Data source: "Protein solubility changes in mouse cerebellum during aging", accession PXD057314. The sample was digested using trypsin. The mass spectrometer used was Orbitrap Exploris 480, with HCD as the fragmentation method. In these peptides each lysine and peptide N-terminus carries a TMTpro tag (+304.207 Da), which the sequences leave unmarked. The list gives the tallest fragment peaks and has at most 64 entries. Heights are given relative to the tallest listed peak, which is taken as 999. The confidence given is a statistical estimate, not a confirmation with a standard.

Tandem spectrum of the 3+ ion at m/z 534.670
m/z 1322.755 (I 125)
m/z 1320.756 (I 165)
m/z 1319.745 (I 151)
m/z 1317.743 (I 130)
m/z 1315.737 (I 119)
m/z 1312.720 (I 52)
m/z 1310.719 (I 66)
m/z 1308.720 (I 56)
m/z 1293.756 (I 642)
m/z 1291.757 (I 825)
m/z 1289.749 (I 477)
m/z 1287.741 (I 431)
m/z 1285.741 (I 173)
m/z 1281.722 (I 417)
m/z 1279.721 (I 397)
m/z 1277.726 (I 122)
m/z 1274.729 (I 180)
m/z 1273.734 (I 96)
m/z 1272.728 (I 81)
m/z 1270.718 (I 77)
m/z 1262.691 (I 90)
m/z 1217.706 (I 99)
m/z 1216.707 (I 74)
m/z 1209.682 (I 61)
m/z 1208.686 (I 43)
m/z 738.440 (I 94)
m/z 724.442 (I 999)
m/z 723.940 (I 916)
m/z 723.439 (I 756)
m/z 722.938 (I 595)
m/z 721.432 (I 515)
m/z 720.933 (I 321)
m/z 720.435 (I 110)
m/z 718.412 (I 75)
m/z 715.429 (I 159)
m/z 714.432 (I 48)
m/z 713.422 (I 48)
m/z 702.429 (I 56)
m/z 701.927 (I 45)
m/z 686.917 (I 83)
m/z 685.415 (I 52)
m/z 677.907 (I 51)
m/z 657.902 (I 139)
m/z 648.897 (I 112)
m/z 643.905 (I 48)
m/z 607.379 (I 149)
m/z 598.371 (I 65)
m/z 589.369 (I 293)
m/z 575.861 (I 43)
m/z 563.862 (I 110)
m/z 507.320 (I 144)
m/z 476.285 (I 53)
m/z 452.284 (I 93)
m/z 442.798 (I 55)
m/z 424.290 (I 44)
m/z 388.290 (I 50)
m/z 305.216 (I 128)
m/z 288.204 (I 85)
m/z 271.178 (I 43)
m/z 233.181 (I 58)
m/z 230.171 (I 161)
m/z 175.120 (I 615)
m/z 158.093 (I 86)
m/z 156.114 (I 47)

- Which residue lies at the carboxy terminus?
  Arginine [R].

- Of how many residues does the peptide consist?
  8 residues.

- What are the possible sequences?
  - FKELSTLR: 99%

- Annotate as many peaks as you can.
  - y1+, 175.120
- y2+, 288.204
- y4+, 476.285
- y5+, 589.369
- y6+, 718.412
- y7++, 575.861
- b1+, 452.284
- b2++, 442.798
- b3++, 507.320
- b4++, 563.862
- b5++, 607.379
- b6++, 657.902
- y1-NH3+, 158.093
- y2-NH3+, 271.178
- b5-H2O++, 598.371
- b6-H2O++, 648.897
- a1+, 424.290
- tag ion, 305.216

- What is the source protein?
  Spectrin alpha chain, non-erythrocytic 1 (Sptan1, P16546), residues 29 to 36.

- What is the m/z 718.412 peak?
  m/z 718.412 is due to y6+, that is, the last 6 residues (ELSTLR), charge 1+.